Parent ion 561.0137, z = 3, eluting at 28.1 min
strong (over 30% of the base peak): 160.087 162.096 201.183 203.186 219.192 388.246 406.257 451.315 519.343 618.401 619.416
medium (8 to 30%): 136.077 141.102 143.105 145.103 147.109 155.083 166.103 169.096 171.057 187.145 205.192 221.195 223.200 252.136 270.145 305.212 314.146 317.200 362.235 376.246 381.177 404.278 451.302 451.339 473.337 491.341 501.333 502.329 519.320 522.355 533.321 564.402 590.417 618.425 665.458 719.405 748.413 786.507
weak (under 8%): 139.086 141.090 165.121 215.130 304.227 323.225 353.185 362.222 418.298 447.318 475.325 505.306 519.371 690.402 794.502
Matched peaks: {"y1": 451.315, "y2": 564.402, "y3": 665.458, "y4": 794.502, "b1": 406.257, "b2": 519.343, "b3": 618.401, "b5": 786.507, "b2-H2O": 501.333, "a2": 491.341, "a3": 590.417, "PAT-H2O internal": 252.136, "PAT internal": 270.145, "intact tag": 305.212}
Potential peptides:
1. (itraq8)-TLVPATETIK(itraq8) (confidence 99%)
PTMs: an iTRAQ 8-plex tag on the N-terminus and an iTRAQ 8-plex tag on K10; Elemental formula: C62[13C]14H133N17[15N]2O22; Calculated mass: 1680.0283 Da; Matched intensity: 34%; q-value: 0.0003; Protein match: Prosaposin (Psap, Q61207); Taxon: Mus musculus; Precursor neutral mass: 1680.019 Da

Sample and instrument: This sample is of Mus musculus origin. Experimental condition: material: cultured fibroblast cells; time: 24 h treatment; medium: DMEM with 10% fetal bovine serum; mixed in run: normal NIH-3T3 and Ras-transformed NIH-3T3 cells treated with vehicle (DMSO), geldanamycin, PU-H71 or pochoxime A. Proteins were proteolysed with trypsin. Mass spectrometer used: TripleTOF 5600.